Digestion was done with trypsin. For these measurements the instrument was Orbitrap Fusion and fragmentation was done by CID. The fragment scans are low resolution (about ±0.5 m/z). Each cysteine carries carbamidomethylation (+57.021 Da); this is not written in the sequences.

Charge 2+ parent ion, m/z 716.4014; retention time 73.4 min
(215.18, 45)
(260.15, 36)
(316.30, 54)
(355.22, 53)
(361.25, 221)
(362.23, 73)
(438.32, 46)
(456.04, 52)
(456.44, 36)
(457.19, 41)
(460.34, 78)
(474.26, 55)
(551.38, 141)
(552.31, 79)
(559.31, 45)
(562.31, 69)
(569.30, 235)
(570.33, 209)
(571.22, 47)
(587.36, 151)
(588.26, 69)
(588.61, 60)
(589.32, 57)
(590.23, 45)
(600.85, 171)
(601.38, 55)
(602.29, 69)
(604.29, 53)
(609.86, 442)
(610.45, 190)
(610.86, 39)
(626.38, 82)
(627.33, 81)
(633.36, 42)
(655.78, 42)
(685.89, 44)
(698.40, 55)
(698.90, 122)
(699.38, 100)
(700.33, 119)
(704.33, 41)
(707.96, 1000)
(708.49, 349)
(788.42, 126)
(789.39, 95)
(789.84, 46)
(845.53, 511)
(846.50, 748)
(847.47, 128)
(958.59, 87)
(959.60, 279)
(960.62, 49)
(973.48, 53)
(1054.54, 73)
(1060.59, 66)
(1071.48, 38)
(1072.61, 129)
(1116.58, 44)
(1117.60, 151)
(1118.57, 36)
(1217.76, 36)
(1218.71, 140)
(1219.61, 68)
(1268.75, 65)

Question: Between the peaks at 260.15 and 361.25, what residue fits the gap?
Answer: For a gap of 101.10, the match is threonine (T), with residue mass 101.05.

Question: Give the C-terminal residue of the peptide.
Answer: K (lysine).

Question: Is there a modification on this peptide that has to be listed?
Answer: No, none.

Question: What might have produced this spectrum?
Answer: {"TLTGTIGAQEVTLK": "near certain, 99%"}

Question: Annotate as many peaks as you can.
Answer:
mz,ion
845.53,y8
569.30,b6-H2O
361.25,y3
587.36,b6
788.42,y7
700.33,y6-NH3
699.38,y6-H2O
958.59,y9
626.38,b7-H2O
460.34,y4
1054.54,b11-NH3
362.23,y3 13C
588.26,b6 13C
1268.75,b13-NH3
698.40,b8-NH3
474.26,b5
316.30,b3
355.22,b4-H2O
215.18,b2
1116.58,y11
1071.48,b11
1217.76,y12
260.15,y2

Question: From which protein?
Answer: Uncharacterized protein (AB1Y20_021734, A0AB34JN27), residues 317 to 330.

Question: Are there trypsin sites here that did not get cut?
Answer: No.

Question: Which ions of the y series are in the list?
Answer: y2, y3, y4, y7, y8, y9, y11 and y12.

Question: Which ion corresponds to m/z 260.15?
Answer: The ion at m/z 260.15 is y2, corresponding to the last 2 residues (LK), charge 1+.